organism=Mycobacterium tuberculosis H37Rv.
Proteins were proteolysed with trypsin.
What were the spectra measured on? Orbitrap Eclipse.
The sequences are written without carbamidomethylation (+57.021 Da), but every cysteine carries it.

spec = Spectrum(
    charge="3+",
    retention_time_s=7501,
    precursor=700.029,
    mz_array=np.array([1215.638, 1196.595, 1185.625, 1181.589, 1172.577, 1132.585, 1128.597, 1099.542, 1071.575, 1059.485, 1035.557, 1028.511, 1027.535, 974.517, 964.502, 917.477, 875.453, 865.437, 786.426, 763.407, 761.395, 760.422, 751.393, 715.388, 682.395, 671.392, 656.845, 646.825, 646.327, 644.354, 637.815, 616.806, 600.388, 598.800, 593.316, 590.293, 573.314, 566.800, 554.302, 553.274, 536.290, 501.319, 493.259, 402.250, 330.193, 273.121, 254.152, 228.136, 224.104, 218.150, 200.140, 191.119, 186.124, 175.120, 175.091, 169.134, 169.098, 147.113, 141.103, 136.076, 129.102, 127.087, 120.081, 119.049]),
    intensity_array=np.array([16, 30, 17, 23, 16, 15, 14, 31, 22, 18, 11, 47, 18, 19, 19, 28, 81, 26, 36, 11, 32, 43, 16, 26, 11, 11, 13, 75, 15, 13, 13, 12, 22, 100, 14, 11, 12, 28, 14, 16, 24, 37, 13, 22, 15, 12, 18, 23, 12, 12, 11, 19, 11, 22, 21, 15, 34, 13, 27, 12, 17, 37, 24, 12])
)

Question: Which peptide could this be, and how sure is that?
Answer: {"APVFTAGAAPSGPVDCVVQVR": "near certain"}

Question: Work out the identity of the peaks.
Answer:
* 120.081 = F immonium
* 141.103 = a2
* 169.098 = b2
* 175.120 = y1
* 254.152 = GPV internal
* 402.250 = y3
* 501.319 = y4
* 536.290 = y9(2+)
* 573.314 = PVFTAG internal
* 600.388 = y5
* 644.354 = b7
* 656.845 = y12(2+)
* 715.388 = b8
* 760.422 = y6
* 786.426 = b9
* 875.453 = y7
* 974.517 = y8
* 1027.535 = b12
* 1071.575 = y9
* 1128.597 = y10
* 1215.638 = y11

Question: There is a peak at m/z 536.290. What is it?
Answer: m/z: 536.290 | Ion: y9(2+) | Description: the last 9 residues (PVDCVVQVR), charge 2+